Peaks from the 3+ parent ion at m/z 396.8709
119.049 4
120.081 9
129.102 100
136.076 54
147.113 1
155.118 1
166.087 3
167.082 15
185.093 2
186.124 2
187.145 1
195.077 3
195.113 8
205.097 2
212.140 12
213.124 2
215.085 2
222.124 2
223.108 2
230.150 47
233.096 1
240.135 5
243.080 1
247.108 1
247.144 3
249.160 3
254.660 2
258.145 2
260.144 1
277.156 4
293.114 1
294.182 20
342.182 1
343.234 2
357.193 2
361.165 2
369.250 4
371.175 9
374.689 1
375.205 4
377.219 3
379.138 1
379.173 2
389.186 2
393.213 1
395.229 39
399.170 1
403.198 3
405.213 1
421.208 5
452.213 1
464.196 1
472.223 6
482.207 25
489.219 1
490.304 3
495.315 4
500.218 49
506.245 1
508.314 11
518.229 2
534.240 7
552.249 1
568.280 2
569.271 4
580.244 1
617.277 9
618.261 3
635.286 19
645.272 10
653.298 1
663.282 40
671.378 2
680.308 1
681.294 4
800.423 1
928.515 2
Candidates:
1) EMKEYITKF (0.99)
PTMs: none; Chemical formula: C55H85N11O16S; Monoisotopic mass: 1187.5896 Da; Cleavages seen: 7 of 8; Order not shown by the fragments: E1-M2
Explained peaks: 166.087 y1, 294.182 y2, 395.229 y3, 508.314 y4, 254.660 y4(2+), 671.378 y5, 800.423 y6, 928.515 y7, 389.186 b3, 518.229 b4, 681.294 b5, 277.156 y2-NH3, 377.219 y3-H2O, 490.304 y4-H2O, 243.080 b2-H2O, 371.175 b3-H2O, 500.218 b4-H2O, 663.282 b5-H2O, 233.096 a2, 653.298 a5, 212.140 int TK-H2O, 230.150 int TK, 240.135 int KE-H2O, 258.145 int KE, 260.144 int MK, 293.114 int EY, 343.234 int ITK, 403.198 int KEY-H2O, 421.208 int KEY, 552.249 int MKEY, 120.081 Imm-F, 136.076 Imm-Y

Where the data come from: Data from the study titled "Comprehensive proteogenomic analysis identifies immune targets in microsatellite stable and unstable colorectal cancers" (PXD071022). The sample was sourced from Homo sapiens. Sample details: material: primary tumor tissue (colon); clinical group: colorectal adenocarcinoma; extract: HLA class I peptides (W6/32 immunoprecipitation). Sample preparation did not include digestion with a protease. MS used: Orbitrap Ascend.